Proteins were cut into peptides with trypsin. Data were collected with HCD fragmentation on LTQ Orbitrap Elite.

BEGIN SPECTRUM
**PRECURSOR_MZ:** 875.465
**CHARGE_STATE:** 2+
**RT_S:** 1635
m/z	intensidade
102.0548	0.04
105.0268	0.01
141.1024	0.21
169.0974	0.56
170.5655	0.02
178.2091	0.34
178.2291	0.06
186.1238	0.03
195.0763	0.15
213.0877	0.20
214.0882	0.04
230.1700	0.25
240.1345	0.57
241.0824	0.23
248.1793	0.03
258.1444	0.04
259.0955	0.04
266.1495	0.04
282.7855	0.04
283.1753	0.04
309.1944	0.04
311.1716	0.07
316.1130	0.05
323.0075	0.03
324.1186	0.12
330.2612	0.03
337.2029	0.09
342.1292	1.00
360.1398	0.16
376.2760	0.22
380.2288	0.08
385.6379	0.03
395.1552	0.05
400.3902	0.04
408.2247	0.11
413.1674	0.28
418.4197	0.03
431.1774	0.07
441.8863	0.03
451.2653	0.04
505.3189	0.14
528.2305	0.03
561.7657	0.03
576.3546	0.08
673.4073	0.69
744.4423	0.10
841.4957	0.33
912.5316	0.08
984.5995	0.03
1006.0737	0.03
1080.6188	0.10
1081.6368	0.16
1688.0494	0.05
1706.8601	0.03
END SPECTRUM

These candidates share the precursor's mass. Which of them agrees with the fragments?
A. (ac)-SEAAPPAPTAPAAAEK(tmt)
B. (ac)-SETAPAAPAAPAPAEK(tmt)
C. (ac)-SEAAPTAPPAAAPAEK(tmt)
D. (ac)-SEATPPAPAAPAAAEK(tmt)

The answer is B, (ac)-SETAPAAPAAPAPAEK(tmt). How many b and y ions does each candidate match? 4 for A, 12 for B, 7 for C and 6 for D.

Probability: 99%
Fragment ions:
a1	102.05
int. AP-CO	141.10
int. AP	169.10
tag ion	230.17
int. APA	240.13
b2-H2O	241.08
b2	259.10
int. PAP	266.15
int. APAA	311.17
b3-H2O	342.13
b3	360.14
y1	376.28
int. PAAPA	408.22
b4-H2O	413.17
b4	431.18
y2	505.32
b5	528.23
y3	576.35
y4	673.41
y5	744.44
y6	841.50
y7	912.53
y9	1080.62